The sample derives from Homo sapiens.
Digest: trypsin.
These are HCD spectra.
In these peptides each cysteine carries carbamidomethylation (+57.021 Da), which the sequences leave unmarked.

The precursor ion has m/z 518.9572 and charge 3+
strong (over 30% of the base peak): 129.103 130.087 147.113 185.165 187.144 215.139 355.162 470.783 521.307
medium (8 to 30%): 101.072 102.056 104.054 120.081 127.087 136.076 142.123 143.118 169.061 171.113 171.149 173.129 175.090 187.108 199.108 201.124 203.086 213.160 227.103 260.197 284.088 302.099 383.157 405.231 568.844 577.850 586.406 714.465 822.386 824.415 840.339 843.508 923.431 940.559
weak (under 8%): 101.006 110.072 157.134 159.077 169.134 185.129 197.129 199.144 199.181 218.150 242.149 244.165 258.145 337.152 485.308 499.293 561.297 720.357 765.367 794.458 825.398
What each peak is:
- 147.11: y(1) +K
- 260.20: y(2) +L
- 586.41: y(5) +ARV
- 714.47: y(6) +Q
- 843.51: y(7) +E
- 940.56: y(8) +P
- 470.78: y(8)(2+)
- 521.31: y(9)(2+) +T
- 577.85: y(10)(2+) +L
- 302.10: b(3) +EGD
- 129.10: y(1)-H2O
- 130.09: y(1)-NH3
- 568.84: y(10)-H2O(2+)
- 169.06: b(2)-H2O
- 284.09: b(3)-H2O
- 383.16: b(4)-H2O
- 102.06: a(1)
- 159.08: a(2)
- 337.15: internal PEQ-H2O
- 355.16: internal PEQ
- 101.07: imm(Q)
Sequence: EGDVLTPEQARVLK, probability 99%
Mods: none
Formula: C67H115N19O23
Intensity explained: 49%
Neutral mass: 1553.850 Da